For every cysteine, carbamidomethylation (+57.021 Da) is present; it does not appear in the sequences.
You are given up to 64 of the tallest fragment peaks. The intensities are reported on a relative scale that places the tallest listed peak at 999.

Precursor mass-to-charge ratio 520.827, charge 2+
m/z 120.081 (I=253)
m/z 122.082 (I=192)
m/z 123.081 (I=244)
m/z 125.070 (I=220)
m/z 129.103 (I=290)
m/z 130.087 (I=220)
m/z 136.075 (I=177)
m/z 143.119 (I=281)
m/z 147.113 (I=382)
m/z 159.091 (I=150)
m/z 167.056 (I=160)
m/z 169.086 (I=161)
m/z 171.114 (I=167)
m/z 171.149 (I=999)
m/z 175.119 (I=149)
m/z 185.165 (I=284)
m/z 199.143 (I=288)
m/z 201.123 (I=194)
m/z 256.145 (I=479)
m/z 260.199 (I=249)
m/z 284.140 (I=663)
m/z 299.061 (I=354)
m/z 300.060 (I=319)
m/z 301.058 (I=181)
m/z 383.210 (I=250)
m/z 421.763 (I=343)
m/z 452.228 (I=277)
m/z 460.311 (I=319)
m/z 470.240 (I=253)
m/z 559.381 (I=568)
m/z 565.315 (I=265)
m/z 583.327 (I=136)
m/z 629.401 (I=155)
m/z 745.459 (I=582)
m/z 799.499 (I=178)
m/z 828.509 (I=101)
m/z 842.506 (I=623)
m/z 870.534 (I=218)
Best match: VVPWVSILK, 99%
Mods: none
Formula: C52H85N11O11
Calculated monoisotopic mass: 1039.6430 Da
Matched intensity: 62%
Backbone bonds with an ion: 6 of 8
Taxon: Rattus norvegicus
Observed mass: 1039.639 Da
Residues whose order the peaks leave open: S6-I7
Assigned peaks:
147.113 y1+
260.199 y2+
460.311 y4+
559.381 y5+
745.459 y6+
842.506 y7+
421.763 y7++
199.143 b2+
129.103 y1-H2O+
130.087 y1-NH3+
171.149 a2+
201.123 internal SI
256.145 internal PW-CO
284.140 internal PW
383.210 internal VPW
470.240 internal PWVS
583.327 internal PWVSI
159.091 W immonium

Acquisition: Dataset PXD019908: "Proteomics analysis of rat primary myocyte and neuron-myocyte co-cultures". The sample analysed here came from Rattus norvegicus. Experimental condition: material: neonatal cardiomyocyte and sympathetic neuron co-culture cells; treatment: co-culture with sympathetic stellate neurons. The protein sample was treated with trypsin for digestion. The measurements were made on Q Exactive.